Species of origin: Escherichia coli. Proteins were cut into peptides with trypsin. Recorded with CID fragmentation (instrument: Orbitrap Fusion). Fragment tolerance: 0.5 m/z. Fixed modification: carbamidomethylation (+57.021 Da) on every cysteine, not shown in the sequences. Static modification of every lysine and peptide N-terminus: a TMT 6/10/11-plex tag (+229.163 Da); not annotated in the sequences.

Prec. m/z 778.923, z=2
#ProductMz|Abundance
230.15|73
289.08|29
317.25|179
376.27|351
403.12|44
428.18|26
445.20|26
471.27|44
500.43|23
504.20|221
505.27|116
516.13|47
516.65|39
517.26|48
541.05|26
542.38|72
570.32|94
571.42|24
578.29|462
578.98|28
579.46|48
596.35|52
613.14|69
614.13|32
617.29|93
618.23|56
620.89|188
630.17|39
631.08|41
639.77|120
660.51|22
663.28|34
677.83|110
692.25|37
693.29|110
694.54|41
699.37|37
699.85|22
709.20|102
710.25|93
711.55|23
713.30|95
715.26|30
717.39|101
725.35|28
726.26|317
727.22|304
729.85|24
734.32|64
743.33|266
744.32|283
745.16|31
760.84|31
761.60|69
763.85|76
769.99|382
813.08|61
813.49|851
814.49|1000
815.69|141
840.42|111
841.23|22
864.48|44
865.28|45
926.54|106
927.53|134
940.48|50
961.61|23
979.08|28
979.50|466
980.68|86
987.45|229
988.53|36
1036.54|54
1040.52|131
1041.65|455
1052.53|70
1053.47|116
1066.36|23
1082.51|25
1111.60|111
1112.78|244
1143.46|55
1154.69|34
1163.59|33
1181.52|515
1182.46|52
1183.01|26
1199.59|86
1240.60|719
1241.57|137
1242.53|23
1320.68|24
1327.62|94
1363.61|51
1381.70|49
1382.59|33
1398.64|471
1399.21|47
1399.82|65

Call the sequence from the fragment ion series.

The neutral mass of the precursor (m/z 778.923, 2+) is 1555.831 Da.

The y ions, taken from the C-terminus, build up from water plus a proton (19.018):
y1 376.27: +357.25 = K(+229.16)
y3 578.29: +202.02 = a gap that fits A + M, or D + S, or T + T (order open)
y4 693.29: +115.00 = D
y5 840.42: +147.13 = F
y6 987.45: +147.03 = F
y(n) 1143.46: +156.01 = a gap that fits R, or G + V (order open)
y(n) 1240.60: +97.14 = P
End of the y ladder to MH+: 316.24 = S with the terminal +229.16

With a proton (1.007) as the starting point, the b ladder from the N-terminus reads:
b1 317.25: +316.24 = S with the terminal +229.16
b3 471.27: +154.02 = a gap that fits G + P (order open)
b4 570.32: +99.05 = V
b5 717.39: +147.07 = F
b6 864.48: +147.09 = F
b7 979.50: +115.02 = D
b9 1181.52: +202.02 = a gap that fits A + M, or D + S, or T + T (order open)
Last b -> MH+ - H2O (whole peptide): 357.31 = K(+229.16)

b 471.27 plus y 1143.46 differs from the neutral mass plus two protons by 56.88 = G

Combined: SPGVFFD[202.02 Da]K. These steps give only the mass of each gap.

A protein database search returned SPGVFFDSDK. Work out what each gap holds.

The gap of 202.02 is SD, calculated 202.059.
Its calculated mass is 1555.829 Da, and the precursor gives 1555.831.

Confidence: 0.99
Fragment annotation:
  376.27 y1
  578.29 y3
  693.29 y4
  840.42 y5
  987.45 y6
  1143.46 y8
  1240.60 y9
  620.89 y9++
  317.25 b1
  471.27 b3
  570.32 b4
  717.39 b5
  864.48 b6
  979.50 b7
  1181.52 b9
  699.37 b5-H2O
  1163.59 b9-H2O
  289.08 a1
  542.38 a4
  769.99 precursor-H2O++
  571.42 b4 M+1
  841.23 y5 M+1
  980.68 b7 M+1
  988.53 y6 M+1
  1182.46 b9 M+1
  1241.57 y9 M+1